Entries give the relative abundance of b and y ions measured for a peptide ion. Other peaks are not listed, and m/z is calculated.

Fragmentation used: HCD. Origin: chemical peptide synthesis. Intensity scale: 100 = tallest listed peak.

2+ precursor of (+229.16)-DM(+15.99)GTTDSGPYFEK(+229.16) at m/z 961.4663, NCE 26
345.197 32 b_1
376.276 52 y_1
492.233 8 b_2
505.318 21 y_2
549.254 4 b_3
586.295 4 y_8^2+
650.302 9 b_4
652.387 17 y_3
687.343 3 y_10^2+
751.349 7 b_5
815.450 3 y_4
866.376 77 b_6
912.503 22 y_5
953.408 13 b_7
969.524 24 y_6
1010.430 11 b_8
1056.556 100 y_7
1171.583 12 y_8
1270.546 7 b_10
1272.631 12 y_9
1373.679 4 y_10
1417.614 8 b_11
1430.700 10 y_11
1546.657 14 b_12
1577.735 8 y_12

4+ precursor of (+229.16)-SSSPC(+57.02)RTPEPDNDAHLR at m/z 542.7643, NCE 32
175.119 7 y_1
213.135 11 y_3^2+
248.653 17 y_4^2+
288.203 12 y_2
306.167 5 y_5^2+
363.188 12 y_6^2+
404.234 4 b_2
425.262 24 y_3
452.729 6 b_6^2+
469.228 19 y_8^2+
491.266 13 b_3
496.299 20 y_4
503.253 15 b_7^2+
533.749 2 y_9^2+
582.276 1 y_10^2+
611.326 13 y_5
616.301 100 b_9^2+
627.618 1 b_15^3+
722.340 42 b_11^2+
725.369 13 y_6
779.362 7 b_12^2+
836.875 24 b_13^2+
839.392 3 y_14^2+
840.396 9 y_7
872.394 6 b_14^2+
937.449 7 y_8

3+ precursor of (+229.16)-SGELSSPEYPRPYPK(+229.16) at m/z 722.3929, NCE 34
317.202 21 b_1
367.226 4 y_4^2+
374.224 8 b_2
376.276 15 y_1
445.276 2 y_5^2+
473.328 85 y_2
493.803 21 y_6^2+
503.266 44 b_3
575.335 100 y_7^2+
616.350 21 b_4
636.392 8 y_3
688.382 17 y_9^2+
703.382 29 b_5
716.867 25 b_11^2+
731.898 8 y_10^2+
733.445 56 y_4
775.414 12 y_11^2+
790.414 33 b_6
831.956 19 y_12^2+
846.925 2 b_13^2+
887.467 2 b_7
896.478 4 y_13^2+
924.988 10 y_14^2+
986.598 6 y_6
1016.510 38 b_8
1149.662 2 y_7
1179.573 8 b_9
1375.757 6 y_9
1549.821 2 y_11

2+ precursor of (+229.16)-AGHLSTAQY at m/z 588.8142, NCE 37
182.081 20 y_1
301.207 5 b_1
304.690 26 b_4^2+
348.206 40 b_5^2+
358.229 10 b_2
398.729 14 b_6^2+
434.248 11 b_7^2+
495.288 100 b_3
498.277 5 b_8^2+
608.372 29 b_4
695.404 21 b_5
796.451 18 b_6
867.489 11 b_7

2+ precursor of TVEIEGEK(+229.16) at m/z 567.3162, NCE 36
201.123 61 b_2
330.166 42 b_3
376.276 42 y_1
505.318 21 y_2
562.340 100 y_3
691.382 84 y_4
804.466 39 y_5
933.509 34 y_6

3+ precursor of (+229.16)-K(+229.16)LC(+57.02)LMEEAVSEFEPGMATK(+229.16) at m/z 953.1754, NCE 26
376.276 3 y_1
417.241 16 y_6^2+
477.323 4 y_2
481.763 2 y_7^2+
548.361 6 y_3
552.837 2 b_5^2+
617.359 4 b_6^2+
663.334 1 y_10^2+
679.401 2 y_4
681.880 10 b_7^2+
717.398 24 b_8^2+
736.422 4 y_5
766.933 42 b_9^2+
810.449 15 b_10^2+
833.475 70 y_6
874.970 30 b_11^2+
948.504 29 b_12^2+
962.518 16 y_7
1013.026 100 b_13^2+
1061.552 3 b_14^2+
1090.063 4 b_15^2+
1104.667 1 b_5
1109.586 14 y_8
1155.583 4 b_16^2+
1191.101 2 b_17^2+
1238.629 6 y_9
1241.625 2 b_18^2+
1325.661 17 y_10
1362.753 2 b_7
1424.729 3 y_11
1433.790 3 b_8
1495.766 2 y_12
1532.858 4 b_9
1748.933 1 b_11
1896.001 1 b_12

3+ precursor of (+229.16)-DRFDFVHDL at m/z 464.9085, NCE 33
132.102 7 y_1
247.129 13 y_2
251.153 3 b_2^2+
345.197 2 b_1
382.200 47 b_4^2+
384.188 7 y_3
455.735 47 b_5^2+
483.256 1 y_4
505.269 100 b_6^2+
524.764 1 y_8^2+
573.798 18 b_7^2+
630.325 1 y_5
631.312 11 b_8^2+
763.394 4 b_4
910.462 7 b_5
1009.530 8 b_6